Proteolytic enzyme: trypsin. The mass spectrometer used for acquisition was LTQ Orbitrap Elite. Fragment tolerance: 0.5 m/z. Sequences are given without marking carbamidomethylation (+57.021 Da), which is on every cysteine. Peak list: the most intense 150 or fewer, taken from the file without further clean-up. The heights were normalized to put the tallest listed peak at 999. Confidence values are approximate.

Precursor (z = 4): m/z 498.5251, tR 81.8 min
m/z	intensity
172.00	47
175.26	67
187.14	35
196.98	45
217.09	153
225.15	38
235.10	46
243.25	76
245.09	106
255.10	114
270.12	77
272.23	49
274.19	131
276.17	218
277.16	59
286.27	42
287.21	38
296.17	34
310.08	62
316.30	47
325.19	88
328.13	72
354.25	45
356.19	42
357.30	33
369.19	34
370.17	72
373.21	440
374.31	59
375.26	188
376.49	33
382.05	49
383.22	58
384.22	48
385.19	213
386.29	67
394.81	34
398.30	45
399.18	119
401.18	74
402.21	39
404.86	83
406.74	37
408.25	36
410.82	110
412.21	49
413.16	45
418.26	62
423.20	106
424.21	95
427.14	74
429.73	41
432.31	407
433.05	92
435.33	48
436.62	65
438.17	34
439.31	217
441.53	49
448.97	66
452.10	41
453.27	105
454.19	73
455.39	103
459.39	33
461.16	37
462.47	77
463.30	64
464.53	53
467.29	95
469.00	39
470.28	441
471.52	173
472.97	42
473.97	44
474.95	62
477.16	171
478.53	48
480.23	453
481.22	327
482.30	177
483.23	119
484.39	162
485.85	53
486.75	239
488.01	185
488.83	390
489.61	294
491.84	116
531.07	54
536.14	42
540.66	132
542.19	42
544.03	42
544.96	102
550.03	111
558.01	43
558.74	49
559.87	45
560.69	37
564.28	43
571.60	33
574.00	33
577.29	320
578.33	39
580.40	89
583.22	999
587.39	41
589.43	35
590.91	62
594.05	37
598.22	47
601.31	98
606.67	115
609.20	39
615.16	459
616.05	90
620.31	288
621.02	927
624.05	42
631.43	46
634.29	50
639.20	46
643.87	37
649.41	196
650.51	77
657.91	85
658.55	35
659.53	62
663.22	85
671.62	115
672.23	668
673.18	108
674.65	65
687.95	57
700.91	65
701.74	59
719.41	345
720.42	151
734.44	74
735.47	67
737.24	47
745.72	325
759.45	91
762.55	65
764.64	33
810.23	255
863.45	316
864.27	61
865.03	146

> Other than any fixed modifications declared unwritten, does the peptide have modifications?
No, nothing to report.

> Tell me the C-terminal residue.
It is arginine (R).

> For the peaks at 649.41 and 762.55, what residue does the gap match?
Gap of 113.14 observed, consistent with residue mass 113.08 for leucine or isoleucine (L/I).

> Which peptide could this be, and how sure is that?
MIVSEKGFHSLIFEVVR
Reliability: 0.99

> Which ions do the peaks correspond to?
a2 = 217.09 | b2 = 245.09 | y2 = 274.19 | y3 = 373.21 | y3 13C = 374.31 | y15+++ = 583.22 | y16+++ = 621.02 | y5 = 649.41 | y5 13C = 650.51 | b12++ = 672.23 | b13++ = 745.72 | y6 = 762.55 | b14++ = 810.23

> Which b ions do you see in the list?
b2, b12, b13 and b14.

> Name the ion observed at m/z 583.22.
The signal at m/z 583.22 is annotated y15+++: the last 15 residues (VSEKGFHSLIFEVVR), charge 3+.